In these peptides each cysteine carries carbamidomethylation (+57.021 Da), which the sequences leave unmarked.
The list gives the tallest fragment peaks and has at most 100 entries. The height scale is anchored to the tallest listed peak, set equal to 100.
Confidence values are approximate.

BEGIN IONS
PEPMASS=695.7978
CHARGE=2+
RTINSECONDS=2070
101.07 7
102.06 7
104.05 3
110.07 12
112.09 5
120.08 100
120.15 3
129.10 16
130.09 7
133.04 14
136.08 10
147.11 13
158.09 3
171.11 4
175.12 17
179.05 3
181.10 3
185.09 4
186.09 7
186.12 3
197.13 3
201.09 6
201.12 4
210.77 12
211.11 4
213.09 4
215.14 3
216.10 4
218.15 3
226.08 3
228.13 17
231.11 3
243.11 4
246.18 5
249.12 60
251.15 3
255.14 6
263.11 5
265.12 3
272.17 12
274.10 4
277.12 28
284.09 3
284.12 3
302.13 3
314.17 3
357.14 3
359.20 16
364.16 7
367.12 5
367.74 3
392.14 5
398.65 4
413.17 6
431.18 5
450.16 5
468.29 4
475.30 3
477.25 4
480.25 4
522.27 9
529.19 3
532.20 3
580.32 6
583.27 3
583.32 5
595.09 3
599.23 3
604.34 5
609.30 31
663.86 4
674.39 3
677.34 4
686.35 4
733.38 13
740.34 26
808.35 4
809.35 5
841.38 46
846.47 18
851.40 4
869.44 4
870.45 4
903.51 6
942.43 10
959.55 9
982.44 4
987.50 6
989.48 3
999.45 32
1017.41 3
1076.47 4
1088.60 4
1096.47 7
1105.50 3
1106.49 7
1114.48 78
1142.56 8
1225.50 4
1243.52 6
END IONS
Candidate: FEDGTTMSYSPR - 99%
Molecular formula: C59H87N15O22S
Cleavages seen: 11 of 11
Protein: Biliverdin reductase A-like (LOC116290024, A0A6P8HCP8)
Location: 233-244
Precursor neutral mass: 1389.581 Da
Stretches of unproven order: none
Interpreted peaks:
mz,ion
102.06,immonium E
104.05,immonium M
112.09,immonium R-NH3
120.08,immonium F
136.08,immonium Y
158.09,y1-NH3
175.12,y1
185.09,int. SP
249.12,a2
255.14,y2-NH3
272.17,y2
274.10,int. DGT
277.12,b2
359.20,y3
392.14,b3
522.27,y4
532.20,b5-H2O
609.30,y5
740.34,y6
841.38,y7
942.43,y8
999.45,y9
1096.47,y10-H2O
1114.48,y10
1225.50,y11-H2O
1243.52,y11

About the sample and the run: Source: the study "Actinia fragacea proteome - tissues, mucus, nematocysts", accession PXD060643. The sample was taken from Actinia fragacea. Sample details: material: nematocysts; extract: SDT buffer protein extract, trypsin digest. The protease used was trypsin. The instrument used was Q Exactive HF.